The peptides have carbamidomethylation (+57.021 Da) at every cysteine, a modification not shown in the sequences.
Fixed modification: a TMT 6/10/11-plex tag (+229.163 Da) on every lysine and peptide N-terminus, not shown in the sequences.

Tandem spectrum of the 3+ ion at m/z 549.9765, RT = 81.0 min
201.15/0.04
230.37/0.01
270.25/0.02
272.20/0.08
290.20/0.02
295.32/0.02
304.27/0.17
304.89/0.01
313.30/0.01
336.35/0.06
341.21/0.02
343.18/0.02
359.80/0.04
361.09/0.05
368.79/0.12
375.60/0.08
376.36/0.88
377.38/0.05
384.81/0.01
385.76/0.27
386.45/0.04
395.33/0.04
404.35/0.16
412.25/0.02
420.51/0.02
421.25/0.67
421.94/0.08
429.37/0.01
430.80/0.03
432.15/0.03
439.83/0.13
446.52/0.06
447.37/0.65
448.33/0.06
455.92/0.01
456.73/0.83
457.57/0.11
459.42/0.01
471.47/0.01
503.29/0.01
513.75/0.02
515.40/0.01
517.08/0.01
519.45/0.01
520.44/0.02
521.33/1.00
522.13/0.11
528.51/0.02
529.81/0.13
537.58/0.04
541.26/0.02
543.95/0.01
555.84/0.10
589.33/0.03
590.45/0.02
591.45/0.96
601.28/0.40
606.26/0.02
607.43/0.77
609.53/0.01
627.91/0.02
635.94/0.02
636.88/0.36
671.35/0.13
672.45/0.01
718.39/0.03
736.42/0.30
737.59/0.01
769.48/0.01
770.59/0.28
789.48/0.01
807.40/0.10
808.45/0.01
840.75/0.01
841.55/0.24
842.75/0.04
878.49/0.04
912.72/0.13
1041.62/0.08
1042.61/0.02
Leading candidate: AAVEAVAAECAK
Certainty: 99%
Formula: C65[13C]8H124N16[15N]2O22S; Mass error: +0.6 ppm; Intensity explained: 75%; Cleavages seen: 7 of 11; Observed mass: 1646.908 Da
Labelled peaks: b9²⁺ 521.33; y1 376.36; b8²⁺ 456.73; y3 607.43; b7²⁺ 421.25; y2 447.37; b10²⁺ 601.28; b11²⁺ 636.88; y4 736.42; b6 770.59; b6²⁺ 385.76; b7 841.55; y3²⁺ 304.27; y5²⁺ 404.35; y6²⁺ 439.83; b5 671.35; b8 912.72; y4²⁺ 368.79; y5 807.40; b9 1041.62; y2+i 448.33; y1+i 377.38; y6 878.49; y6-H2O²⁺ 430.80; y4-H2O 718.39; b9+i 1042.61; y5+i 808.45; b5+i 672.45; y4+i 737.59

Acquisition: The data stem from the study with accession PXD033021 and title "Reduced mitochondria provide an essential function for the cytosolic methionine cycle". Sample from Paratrimastix pyriformis. Sample conditions: material: cells; tmt channels: differential centrifugation subcellular fractions (LOPIT). Digestion: trypsin. The peptide ions were fragmented by CID; the mass spectrometer was Orbitrap Fusion. Fragments were measured at unit resolution, so match them within 0.5 m/z.